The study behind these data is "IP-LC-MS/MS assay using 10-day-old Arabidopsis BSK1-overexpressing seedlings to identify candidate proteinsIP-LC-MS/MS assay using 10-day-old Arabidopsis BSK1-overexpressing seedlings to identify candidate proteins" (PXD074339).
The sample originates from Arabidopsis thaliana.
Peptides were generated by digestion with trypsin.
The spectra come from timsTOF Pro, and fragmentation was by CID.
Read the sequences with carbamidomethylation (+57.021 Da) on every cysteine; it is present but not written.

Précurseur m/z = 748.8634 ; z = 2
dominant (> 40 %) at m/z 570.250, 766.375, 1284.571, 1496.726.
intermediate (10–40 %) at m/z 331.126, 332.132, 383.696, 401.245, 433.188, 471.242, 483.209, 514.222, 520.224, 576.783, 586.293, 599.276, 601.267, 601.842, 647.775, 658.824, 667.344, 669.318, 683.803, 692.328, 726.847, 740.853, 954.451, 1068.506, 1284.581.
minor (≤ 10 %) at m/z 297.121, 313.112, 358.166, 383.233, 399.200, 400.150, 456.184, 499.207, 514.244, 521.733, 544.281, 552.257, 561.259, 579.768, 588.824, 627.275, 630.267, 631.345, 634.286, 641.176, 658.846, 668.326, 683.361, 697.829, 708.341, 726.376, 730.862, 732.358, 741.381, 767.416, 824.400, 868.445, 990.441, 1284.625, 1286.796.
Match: IVSENSTPVHHNY (50%); else LVSENSTPVHHNY (50%)
Observed mass: 1495.712 Da
Peak annotations, taking the likeliest candidate:
- y3, 433.188
- y4, 570.250
- y5, 669.318
- y6, 766.375
- y6++, 383.696
- y8, 954.451
- y9, 1068.506
- y10++, 599.276
- y11, 1284.571
- y12++, 692.328
- y11-NH3++, 634.286
- precursor, 1496.726